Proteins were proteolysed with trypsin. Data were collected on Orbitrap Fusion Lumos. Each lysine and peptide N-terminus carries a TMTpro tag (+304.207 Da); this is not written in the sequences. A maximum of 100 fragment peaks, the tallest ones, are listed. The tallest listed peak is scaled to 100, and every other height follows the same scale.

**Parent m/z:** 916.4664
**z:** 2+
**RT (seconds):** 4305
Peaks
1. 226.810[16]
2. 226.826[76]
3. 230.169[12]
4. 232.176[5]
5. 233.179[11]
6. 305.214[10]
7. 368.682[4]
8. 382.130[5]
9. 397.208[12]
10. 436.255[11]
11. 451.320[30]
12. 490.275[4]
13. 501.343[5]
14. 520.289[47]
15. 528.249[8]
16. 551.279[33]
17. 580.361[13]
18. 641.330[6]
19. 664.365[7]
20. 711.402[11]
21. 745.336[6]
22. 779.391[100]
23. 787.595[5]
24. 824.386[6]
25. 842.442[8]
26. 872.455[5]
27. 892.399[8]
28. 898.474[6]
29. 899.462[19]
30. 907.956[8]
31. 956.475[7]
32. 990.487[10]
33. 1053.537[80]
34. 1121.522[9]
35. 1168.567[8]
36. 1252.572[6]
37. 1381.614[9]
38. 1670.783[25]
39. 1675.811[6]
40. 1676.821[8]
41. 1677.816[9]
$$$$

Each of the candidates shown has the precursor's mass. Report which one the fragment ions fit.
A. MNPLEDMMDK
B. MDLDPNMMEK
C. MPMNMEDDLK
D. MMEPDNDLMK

B fits best.

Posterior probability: 99%
Assigned peaks: 451.320 y(1) +K | 580.361 y(2) +E | 711.402 y(3) +M | 842.442 y(4) +M | 1053.537 y(6) +PN | 1168.567 y(7) +D | 641.330 y(8)²⁺ +L | 436.255 b(1) +M | 551.279 b(2) +D | 664.365 b(3) +L | 779.391 b(4) +D | 990.487 b(6) +PN | 1121.522 b(7) +M | 1252.572 b(8) +M | 1381.614 b(9) +E | 907.956 parent-NH3²⁺ | 305.214 intact tag